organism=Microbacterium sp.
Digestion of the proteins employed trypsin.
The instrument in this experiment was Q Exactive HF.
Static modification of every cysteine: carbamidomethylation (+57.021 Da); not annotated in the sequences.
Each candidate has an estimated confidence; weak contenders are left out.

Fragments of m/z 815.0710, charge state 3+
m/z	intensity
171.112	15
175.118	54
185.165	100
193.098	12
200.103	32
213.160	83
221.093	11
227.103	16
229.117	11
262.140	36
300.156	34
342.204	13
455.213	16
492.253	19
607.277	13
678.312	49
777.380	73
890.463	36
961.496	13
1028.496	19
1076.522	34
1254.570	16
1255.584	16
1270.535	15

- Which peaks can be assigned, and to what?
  {"185.17": "a2", "213.16": "b2", "777.38": "y7", "678.31": "y6", "262.14": "y2", "890.46": "y8", "1076.52": "y10", "300.16": "int. VEA", "1028.50": "b10", "492.25": "y4", "227.10": "int. PE", "455.21": "int. DPEL", "1255.58": "b12 isotope", "1254.57": "b12", "171.11": "int. VA", "607.28": "y5", "342.20": "b3", "961.50": "y9", "229.12": "int. VE"}

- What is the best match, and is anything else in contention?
  1. IVEAAKADDDPELDALVADMVDK 0.99